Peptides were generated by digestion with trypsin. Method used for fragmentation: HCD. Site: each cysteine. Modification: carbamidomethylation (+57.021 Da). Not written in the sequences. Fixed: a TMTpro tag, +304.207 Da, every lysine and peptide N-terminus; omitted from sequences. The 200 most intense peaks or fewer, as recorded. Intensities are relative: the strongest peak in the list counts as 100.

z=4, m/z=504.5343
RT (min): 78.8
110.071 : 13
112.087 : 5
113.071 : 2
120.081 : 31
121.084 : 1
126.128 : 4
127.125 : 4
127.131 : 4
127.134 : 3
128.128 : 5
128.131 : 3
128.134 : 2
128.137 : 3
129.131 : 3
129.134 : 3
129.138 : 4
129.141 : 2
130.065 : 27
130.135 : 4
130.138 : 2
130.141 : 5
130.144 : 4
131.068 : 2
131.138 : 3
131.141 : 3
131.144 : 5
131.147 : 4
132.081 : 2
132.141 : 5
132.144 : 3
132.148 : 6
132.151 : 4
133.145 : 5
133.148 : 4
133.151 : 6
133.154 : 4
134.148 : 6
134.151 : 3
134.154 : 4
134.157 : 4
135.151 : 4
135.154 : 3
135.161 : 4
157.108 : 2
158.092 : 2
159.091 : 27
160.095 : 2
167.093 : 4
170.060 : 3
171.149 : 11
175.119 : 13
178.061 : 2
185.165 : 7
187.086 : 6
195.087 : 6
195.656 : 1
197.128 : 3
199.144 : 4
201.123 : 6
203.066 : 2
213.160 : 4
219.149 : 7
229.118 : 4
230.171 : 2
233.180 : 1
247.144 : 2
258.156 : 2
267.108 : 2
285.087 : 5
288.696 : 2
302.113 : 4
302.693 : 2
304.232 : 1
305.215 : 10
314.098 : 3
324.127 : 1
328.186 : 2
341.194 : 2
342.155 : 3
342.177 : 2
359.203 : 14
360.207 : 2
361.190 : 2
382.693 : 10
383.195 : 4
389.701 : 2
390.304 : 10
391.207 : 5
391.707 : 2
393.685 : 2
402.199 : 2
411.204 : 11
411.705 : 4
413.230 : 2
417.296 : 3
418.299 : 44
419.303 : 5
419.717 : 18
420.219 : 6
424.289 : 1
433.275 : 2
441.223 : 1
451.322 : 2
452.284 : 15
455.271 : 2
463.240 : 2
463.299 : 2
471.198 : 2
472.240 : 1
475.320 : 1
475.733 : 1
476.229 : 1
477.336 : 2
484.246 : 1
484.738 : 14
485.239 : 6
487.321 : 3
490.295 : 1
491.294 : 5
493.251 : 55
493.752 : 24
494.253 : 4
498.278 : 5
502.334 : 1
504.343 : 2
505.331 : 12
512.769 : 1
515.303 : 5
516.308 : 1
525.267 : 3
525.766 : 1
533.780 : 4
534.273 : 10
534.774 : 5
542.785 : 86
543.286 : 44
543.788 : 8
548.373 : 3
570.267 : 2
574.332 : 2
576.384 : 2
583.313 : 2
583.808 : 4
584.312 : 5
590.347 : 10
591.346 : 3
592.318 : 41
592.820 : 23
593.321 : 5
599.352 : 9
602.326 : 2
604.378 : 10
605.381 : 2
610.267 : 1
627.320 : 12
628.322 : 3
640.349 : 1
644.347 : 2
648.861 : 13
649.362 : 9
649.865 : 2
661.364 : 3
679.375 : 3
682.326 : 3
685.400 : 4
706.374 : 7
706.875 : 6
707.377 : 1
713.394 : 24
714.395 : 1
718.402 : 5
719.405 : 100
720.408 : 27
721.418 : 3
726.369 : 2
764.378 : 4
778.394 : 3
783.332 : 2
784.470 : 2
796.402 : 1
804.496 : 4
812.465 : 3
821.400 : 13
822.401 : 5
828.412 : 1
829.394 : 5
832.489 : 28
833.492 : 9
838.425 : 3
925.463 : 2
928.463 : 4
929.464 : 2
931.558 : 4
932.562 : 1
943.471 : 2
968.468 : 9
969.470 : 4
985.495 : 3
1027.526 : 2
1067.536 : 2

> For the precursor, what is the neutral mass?
Neutral mass: 2014.108 Da; formula: (m/z − 1.00728) × 4.

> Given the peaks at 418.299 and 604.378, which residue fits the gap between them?
They sit 186.079 apart, and that matches tryptophan (W) (residue mass 186.079).

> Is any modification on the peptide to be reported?
No, there is none to report.

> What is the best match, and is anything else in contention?
LWDLVVFGHERPSR, probability 99%

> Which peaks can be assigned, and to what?
- 110.071: imm H
- 112.087: imm R-NH3
- 120.081: imm F
- 121.084: imm F isotope
- 126.128: tag reporter
- 127.125: tag reporter
- 127.131: tag reporter
- 127.134: tag reporter
- 128.128: tag reporter
- 128.131: tag reporter
- 128.134: tag reporter
- 128.137: tag reporter
- 129.131: tag reporter
- 129.134: tag reporter
- 129.138: tag reporter
- 129.141: tag reporter
- 130.135: tag reporter
- 130.138: tag reporter
- 130.141: tag reporter
- 130.144: tag reporter
- 131.138: tag reporter
- 131.141: tag reporter
- 131.144: tag reporter
- 131.147: tag reporter
- 132.141: tag reporter
- 132.144: tag reporter
- 132.148: tag reporter
- 132.151: tag reporter
- 133.145: tag reporter
- 133.148: tag reporter
- 133.151: tag reporter
- 133.154: tag reporter
- 134.148: tag reporter
- 134.151: tag reporter
- 134.154: tag reporter
- 134.157: tag reporter
- 135.151: tag reporter
- 135.154: tag reporter
- 135.161: tag reporter
- 157.108: y1-H2O+
- 158.092: y1-NH3+
- 159.091: imm W
- 160.095: imm W isotope
- 167.093: internal GH-CO
- 171.149: internal VV-CO
- 175.119: y1+
- 185.165: internal LV-CO
- 195.087: internal GH
- 199.144: internal VV
- 201.123: internal DL-CO
- 213.160: internal LV
- 219.149: internal VF-CO
- 229.118: internal DL
- 247.144: internal VF
- 258.156: y4++
- 267.108: internal HE
- 302.113: internal WD
- 305.215: intact tag
- 324.127: internal GHE
- 328.186: internal DLV
- 341.194: y3-H2O+
- 342.155: internal FGH
- 342.177: y3-NH3+
- 359.203: y3+
- 360.207: y3+ isotope
- 382.693: y6-NH3++
- 383.195: y6-NH3++ isotope
- 390.304: a1+
- 391.207: y6++
- 391.707: y6++ isotope
- 411.204: y7-NH3++
- 411.705: y7-NH3++ isotope
- 418.299: b1+
- 419.303: b1+ isotope
- 419.717: y7++
- 420.219: y7++ isotope
- 441.223: internal VFGH
- 471.198: internal FGHE
- 484.246: y8-H2O++
- 484.738: y8-NH3++
- 485.239: y8-NH3++ isotope
- 493.251: y8++
- 493.752: y8++ isotope
- 494.253: y8++ 2nd isotope
- 498.278: y4-NH3+
- 515.303: y4+
- 516.308: y4+ isotope
- 533.780: y9-H2O++
- 534.273: y9-NH3++
- 534.774: y9-NH3++ isotope
- 542.785: y9++
- 543.286: y9++ isotope
- 543.788: y9++ 2nd isotope
- 576.384: a2+
- 583.313: y10-H2O++
- 583.808: y10-NH3++
- 584.312: y10-NH3++ isotope
- 592.318: y10++
- 592.820: y10++ isotope
- 593.321: y10++ 2nd isotope
- 604.378: b2+
- 605.381: b2+ isotope
- 627.320: y5-NH3+
- 628.322: y5-NH3+ isotope
- 640.349: y11-NH3++
- 644.347: y5+
- 648.861: y11++
- 649.362: y11++ isotope
- 649.865: y11++ 2nd isotope
- 706.374: y12++
- 706.875: y12++ isotope
- 707.377: y12++ 2nd isotope
- 719.405: b3+
- 720.408: b3+ isotope
- 721.418: b3+ 2nd isotope
- 764.378: y6-NH3+
- 804.496: a4+
- 821.400: y7-NH3+
- 822.401: y7-NH3+ isotope
- 832.489: b4+
- 833.492: b4+ isotope
- 838.425: y7+
- 931.558: b5+
- 932.562: b5+ isotope
- 968.468: y8-NH3+
- 969.470: y8-NH3+ isotope
- 985.495: y8+
- 1067.536: y9-NH3+

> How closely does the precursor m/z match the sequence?
The error is +0.4 ppm relative to the theoretical m/z of 504.5341.

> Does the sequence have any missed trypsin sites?
None.

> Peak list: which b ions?
b1, b2, b3, b4 and b5.

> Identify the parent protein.
Chromosome transmission fidelity protein 18 homolog (CHTF18, Q8WVB6), residues 310 to 323.